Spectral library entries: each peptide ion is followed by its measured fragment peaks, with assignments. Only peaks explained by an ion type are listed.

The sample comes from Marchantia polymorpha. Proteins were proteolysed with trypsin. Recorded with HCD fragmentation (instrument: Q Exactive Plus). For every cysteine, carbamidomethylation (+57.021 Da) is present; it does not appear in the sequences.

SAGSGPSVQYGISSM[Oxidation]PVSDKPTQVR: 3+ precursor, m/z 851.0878
m/z 131.081: 24 "a2" | m/z 136.076: 10 "immonium Y" | m/z 155.080: 8 "internal GP" | m/z 159.076: 30 "b2" | m/z 175.118: 28 "y1" | m/z 216.096: 20 "b3" | m/z 224.103: 9 "internal SGP-H2O" | m/z 242.111: 11 "internal SGP" |
m/z 342.140: 26 "b5-H2O" | m/z 364.719: 17 "y6 2+" | m/z 465.754: 15 "y8 2+" | m/z 526.224: 13 "b7-H2O" | m/z 563.812: 33 "y10 2+" | m/z 600.342: 41 "y5" | m/z 625.291: 13 "b8-H2O" | m/z 680.844: 13 "y12 2+" |
m/z 724.360: 31 "y13 2+" | m/z 728.438: 23 "y6" | m/z 771.363: 11 "b9" | m/z 777.412: 21 "y15-CH4SO 2+" | m/z 780.904: 12 "y14 2+" | m/z 798.397: 16 "y23 3+" | m/z 809.413: 85 "y15 2+" | m/z 858.946: 27 "y16-CH4SO 2+" |
m/z 890.947: 79 "y16 2+" | m/z 922.970: 37 "y17-CH4SO 2+" | m/z 930.494: 41 "y8" | m/z 945.961: 14 "y17-H2O 2+" | m/z 946.462: 43 "y17-NH3 2+" | m/z 954.974: 100 "y17 2+" | m/z 972.512: 13 "y18-CH4SO 2+" | m/z 1004.496: 28 "y18 2+" |
m/z 1048.017: 16 "y19 2+" | m/z 1064.547: 29 "y20-CH4SO 2+" | m/z 1093.056: 16 "y21-CH4SO 2+" | m/z 1096.540: 34 "y20 2+" | m/z 1125.051: 33 "y21 2+" | m/z 1126.624: 66 "y10" | m/z 1197.084: 15 "y23 2+"
Conf.: very strong

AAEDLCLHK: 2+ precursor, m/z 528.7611
m/z 102.055: 25 "immonium E" | m/z 110.072: 16 "immonium H" | m/z 115.087: 100 "a2" | m/z 129.102: 60 "y1-H2O" | m/z 130.086: 29 "y1-NH3" | m/z 143.081: 86 "b2" | m/z 147.113: 66 "y1" | m/z 266.161: 18 "y2-H2O" |
m/z 272.123: 11 "b3" | m/z 284.171: 19 "y2" | m/z 316.114: 9 "internal AED" | m/z 393.203: 12 "y6 2+" | m/z 448.717: 40 "y7-H2O 2+" | m/z 457.723: 15 "y7 2+" | m/z 493.243: 30 "y8 2+" | m/z 557.284: 30 "y4" |
m/z 670.374: 26 "y5" | m/z 785.401: 49 "y6" | m/z 896.431: 13 "y7-H2O" | m/z 914.442: 49 "y7" | m/z 985.471: 9 "y8"
Conf.: very strong